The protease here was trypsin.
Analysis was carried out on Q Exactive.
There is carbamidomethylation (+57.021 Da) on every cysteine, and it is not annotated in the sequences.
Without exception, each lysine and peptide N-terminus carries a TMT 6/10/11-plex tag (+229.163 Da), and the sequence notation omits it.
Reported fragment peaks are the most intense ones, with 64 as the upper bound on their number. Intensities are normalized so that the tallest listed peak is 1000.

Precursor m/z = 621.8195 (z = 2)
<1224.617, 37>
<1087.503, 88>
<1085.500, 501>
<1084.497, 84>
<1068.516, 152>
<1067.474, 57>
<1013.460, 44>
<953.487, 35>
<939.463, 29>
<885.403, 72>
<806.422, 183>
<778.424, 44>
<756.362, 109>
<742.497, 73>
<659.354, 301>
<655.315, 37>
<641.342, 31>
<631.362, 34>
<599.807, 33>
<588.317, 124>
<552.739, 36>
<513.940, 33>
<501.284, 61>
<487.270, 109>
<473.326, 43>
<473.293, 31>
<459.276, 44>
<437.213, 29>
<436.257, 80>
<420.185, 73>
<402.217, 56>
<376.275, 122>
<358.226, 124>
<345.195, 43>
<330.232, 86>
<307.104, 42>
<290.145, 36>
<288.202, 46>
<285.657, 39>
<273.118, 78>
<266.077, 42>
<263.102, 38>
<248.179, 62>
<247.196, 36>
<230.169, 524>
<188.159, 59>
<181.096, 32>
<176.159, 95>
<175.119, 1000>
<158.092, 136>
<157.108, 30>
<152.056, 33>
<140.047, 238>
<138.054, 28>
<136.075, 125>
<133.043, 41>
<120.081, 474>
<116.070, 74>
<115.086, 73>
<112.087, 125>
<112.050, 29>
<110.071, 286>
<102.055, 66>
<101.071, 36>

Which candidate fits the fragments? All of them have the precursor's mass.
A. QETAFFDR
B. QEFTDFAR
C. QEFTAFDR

A fits best. Counting the matched b and y ions gives 13 for A, 6 for B and 10 for C.

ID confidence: 0.99
Peak labels: 101.071 is Q immonium | 102.055 is E immonium | 112.087 is R-NH3 immonium | 120.081 is F immonium | 157.108 is y(1)-H2O | 158.092 is y(1)-NH3 | 175.119 is y(1) | 230.169 is whole tag | 263.102 is internal-FD | 273.118 is y(2)-NH3 | 290.145 is y(2) | 330.232 is a(1) | 358.226 is b(1) | 420.185 is y(3)-NH3 | 437.213 is y(3) | 459.276 is a(2) | 487.270 is b(2) | 588.317 is b(3) | 631.362 is a(4) | 641.342 is b(4)-H2O | 655.315 is y(5) | 659.354 is b(4) | 756.362 is y(6) | 778.424 is a(5) | 806.422 is b(5) | 885.403 is y(7) | 953.487 is b(6) | 1068.516 is b(7)